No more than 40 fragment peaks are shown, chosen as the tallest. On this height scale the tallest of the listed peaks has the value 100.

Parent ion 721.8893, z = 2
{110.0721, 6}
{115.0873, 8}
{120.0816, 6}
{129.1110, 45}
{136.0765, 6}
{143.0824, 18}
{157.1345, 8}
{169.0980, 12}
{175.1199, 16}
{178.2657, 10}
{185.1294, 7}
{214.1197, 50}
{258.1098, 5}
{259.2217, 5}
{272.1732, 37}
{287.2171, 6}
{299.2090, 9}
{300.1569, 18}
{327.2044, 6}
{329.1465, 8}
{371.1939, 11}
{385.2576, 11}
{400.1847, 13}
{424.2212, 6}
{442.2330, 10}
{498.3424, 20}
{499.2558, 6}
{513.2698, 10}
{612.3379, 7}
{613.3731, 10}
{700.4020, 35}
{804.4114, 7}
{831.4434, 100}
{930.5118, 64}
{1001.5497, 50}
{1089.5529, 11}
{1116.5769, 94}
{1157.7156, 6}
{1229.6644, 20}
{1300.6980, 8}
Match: AAALDAVMSDLLPR
Probability correct: 0.99
Modified residues: none
Monoisotopic mass: 1441.7599 Da
Error: +2.9 ppm
Share of listed intensity explained: 81%
Bonds covered: 12 of 13
Protein: Ribose ABC transporter, substrate-binding protein (RHE_PD00087, Q8KIL5)
Taxon: Rhizobium etli
Precursor neutral mass: 1441.764 Da
Order not shown by the fragments: none
Fragment matches:
m/z 831.4434: y7
m/z 1116.5769: y10
m/z 930.5118: y8
m/z 214.1197: b3
m/z 1001.5497: y9
m/z 272.1732: y2
m/z 700.4020: y6
m/z 498.3424: y4
m/z 1229.6644: y11
m/z 143.0824: b2
m/z 300.1569: internal ALD
m/z 175.1199: y1
m/z 385.2576: y3
m/z 371.1939: internal AALD
m/z 513.2698: b6
m/z 613.3731: y5
m/z 442.2330: b5
m/z 299.2090: a4
m/z 115.0873: a2
m/z 157.1345: internal AL-CO
m/z 1300.6980: y12
m/z 612.3379: b7
m/z 185.1294: internal AL
m/z 424.2212: b5-H2O
m/z 327.2044: b4

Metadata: organism=Rhizobium etli CFN 42. Sample details: strain: CFN42; material: bacteroids from root nodules; setting: symbiosis with Phaseolus vulgaris; time: 18 days post-inoculation. Proteins were subjected to digestion with trypsin. Note that the data were acquired on LTQ with HCD fragmentation.